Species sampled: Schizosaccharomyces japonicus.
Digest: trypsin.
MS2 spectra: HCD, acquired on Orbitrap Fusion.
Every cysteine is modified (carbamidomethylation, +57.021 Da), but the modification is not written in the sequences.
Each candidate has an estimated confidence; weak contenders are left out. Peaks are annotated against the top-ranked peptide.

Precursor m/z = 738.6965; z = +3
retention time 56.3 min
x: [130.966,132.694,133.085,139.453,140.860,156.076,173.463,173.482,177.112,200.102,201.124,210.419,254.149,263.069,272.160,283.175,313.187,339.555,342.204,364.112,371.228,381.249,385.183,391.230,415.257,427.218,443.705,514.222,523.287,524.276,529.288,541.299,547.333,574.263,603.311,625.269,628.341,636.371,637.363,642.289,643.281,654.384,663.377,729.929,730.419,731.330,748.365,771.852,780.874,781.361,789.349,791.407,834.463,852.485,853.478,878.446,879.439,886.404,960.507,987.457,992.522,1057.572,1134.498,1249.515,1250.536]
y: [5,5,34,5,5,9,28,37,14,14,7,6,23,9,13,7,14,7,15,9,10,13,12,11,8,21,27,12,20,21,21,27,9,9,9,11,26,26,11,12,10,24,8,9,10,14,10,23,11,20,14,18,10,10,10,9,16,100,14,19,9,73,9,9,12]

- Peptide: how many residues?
  Length: 20 residues.

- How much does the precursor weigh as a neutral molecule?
  First m/z − 1.00728, then × 3: 2213.068 Da.

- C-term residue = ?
  Histidine, i.e. H.

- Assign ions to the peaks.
  156.076 (y1+), 385.183 (y4+), 514.222 (y5+), 642.289 (y6+), 789.349 (y7+), 886.404 (y8+), 443.705 (y8++), 987.457 (y9+), 1134.498 (y10+), 1249.515 (y11+), 625.269 (y11++), 200.102 (b2+), 313.187 (b3+), 541.299 (b5+), 654.384 (b6+), 852.485 (b8+), 771.852 (y14-H2O++), 523.287 (b5-H2O+), 524.276 (b5-NH3+), 636.371 (b6-H2O+), 637.363 (b6-NH3+), 834.463 (b8-H2O+), 263.069 (internal DM[+15.9949]), 342.204 (internal LID), 427.218 (internal DLPT)

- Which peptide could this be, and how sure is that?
  QALIDLPTIDM[+15.9949]TPFQESAAH
Conf.: 0.99